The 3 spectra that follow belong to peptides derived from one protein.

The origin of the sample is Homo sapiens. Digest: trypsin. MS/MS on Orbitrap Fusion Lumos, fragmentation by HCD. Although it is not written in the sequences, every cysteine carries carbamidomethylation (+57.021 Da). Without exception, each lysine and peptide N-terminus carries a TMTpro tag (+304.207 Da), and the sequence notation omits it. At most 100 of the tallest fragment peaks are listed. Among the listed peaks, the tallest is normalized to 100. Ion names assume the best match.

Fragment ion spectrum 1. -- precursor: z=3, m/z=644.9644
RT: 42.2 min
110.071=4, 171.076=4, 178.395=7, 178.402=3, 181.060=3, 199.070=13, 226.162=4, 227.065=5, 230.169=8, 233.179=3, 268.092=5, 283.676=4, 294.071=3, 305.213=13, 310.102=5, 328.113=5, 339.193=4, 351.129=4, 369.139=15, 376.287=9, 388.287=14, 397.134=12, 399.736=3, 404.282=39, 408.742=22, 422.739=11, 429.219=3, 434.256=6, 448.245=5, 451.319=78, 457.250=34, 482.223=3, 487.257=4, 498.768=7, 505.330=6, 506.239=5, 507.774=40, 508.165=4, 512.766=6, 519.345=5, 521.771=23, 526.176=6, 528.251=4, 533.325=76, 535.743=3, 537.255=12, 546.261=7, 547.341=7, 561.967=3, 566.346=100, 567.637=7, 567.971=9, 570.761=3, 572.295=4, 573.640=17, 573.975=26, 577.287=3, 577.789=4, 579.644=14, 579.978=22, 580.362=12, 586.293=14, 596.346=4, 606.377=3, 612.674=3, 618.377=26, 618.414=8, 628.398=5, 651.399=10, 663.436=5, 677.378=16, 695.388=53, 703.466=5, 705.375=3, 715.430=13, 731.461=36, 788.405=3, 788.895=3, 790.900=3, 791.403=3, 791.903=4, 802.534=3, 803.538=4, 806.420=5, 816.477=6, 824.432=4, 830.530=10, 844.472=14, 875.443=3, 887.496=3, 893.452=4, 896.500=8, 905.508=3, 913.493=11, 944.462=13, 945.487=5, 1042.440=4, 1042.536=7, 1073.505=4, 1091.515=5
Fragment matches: 226.162 [y1++], 283.676 [y2++], 305.213 [whole tag], 339.193 [y3-H2O++], 376.287 [a1], 404.282 [b1], 451.319 [y1], 505.330 [a2], 533.325 [b2], 566.346 [y2], 618.414 [a3], 628.398 [b3-H2O], 677.378 [y3-H2O], 695.388 [y3], 715.430 [b4-H3PO4], 806.420 [y4-H2O], 824.432 [y4], 844.472 [b5-H3PO4], 893.452 [y5-H3PO4]
Top candidate: VELS(ph)ES(ph)EEDK
Chance of being right: 0.99
Alternatives: none

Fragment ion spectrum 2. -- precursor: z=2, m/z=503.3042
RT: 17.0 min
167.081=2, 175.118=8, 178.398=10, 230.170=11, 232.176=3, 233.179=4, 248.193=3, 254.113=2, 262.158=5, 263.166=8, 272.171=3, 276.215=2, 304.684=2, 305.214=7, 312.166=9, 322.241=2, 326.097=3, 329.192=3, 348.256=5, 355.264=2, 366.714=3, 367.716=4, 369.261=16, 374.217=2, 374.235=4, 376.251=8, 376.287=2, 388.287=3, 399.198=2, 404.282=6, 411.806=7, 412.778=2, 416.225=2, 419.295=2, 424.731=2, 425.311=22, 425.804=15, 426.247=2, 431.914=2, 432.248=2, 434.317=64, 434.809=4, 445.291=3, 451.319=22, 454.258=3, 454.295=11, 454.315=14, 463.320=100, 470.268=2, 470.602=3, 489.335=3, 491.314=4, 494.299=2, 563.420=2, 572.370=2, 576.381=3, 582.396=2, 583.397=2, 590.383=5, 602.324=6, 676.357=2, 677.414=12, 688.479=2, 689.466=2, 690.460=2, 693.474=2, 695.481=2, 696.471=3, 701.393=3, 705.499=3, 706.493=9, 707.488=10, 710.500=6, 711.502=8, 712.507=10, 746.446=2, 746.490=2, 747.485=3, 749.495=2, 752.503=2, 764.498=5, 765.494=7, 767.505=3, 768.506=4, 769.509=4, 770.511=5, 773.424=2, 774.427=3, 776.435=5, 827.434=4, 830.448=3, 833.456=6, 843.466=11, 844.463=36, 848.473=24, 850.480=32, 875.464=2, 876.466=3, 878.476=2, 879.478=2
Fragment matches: 175.118 [y1], 305.214 [whole tag], 312.166 [y3-NH3], 329.192 [y3], 376.287 [a1], 399.198 [y4-NH3], 404.282 [b1], 416.225 [y4], 463.320 [a2], 491.314 [b2], 494.299 [parent-H2O++], 572.370 [b3-H2O], 590.383 [b3], 602.324 [y6], 677.414 [b4]
Top candidate: VSVSPGR
Chance of being right: 0.95
Alternatives: none

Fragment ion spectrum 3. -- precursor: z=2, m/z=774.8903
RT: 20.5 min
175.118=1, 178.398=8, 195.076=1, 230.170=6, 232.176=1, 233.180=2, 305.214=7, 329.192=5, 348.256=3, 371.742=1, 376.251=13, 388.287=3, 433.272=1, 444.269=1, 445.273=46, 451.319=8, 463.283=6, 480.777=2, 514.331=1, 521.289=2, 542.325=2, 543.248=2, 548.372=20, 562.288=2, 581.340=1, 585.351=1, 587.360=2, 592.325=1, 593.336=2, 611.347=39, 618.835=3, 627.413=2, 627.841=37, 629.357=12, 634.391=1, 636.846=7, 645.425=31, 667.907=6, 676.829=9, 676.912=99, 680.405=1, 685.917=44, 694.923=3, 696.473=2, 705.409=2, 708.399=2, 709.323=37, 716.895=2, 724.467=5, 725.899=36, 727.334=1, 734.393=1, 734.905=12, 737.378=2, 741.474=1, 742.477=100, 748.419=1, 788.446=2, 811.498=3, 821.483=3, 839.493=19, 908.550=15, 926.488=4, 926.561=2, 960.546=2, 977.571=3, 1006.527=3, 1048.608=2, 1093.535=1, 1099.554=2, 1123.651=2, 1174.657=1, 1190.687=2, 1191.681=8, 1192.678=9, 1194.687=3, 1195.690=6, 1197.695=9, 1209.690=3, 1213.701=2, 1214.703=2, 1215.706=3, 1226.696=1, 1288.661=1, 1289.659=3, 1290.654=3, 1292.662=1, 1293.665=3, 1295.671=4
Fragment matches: 305.214 [whole tag], 348.256 [a1], 371.742 [y4++], 376.251 [b1], 445.273 [b2-H3PO4], 451.319 [y1], 542.325 [b3-H3PO4], 543.248 [b2], 548.372 [y2], 627.413 [y3-H2O], 645.425 [y3], 709.323 [b4-H3PO4], 724.467 [y4-H2O], 725.899 [parent-H3PO4++], 742.477 [y4], 811.498 [y5-H3PO4], 908.550 [y6-H3PO4], 1006.527 [y6]
Top candidate: AS(ph)PS(ph)PPPK
Chance of being right: 0.99
Alternatives: none

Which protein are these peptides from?
Serine/arginine repetitive matrix protein 1 (SRRM1, Q8IYB3).

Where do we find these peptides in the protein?
VSVSPGR (428-434), VELSESEEDK (460-469), ASPSPPPK (625-632).

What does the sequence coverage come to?
25 of 904 residues (3%).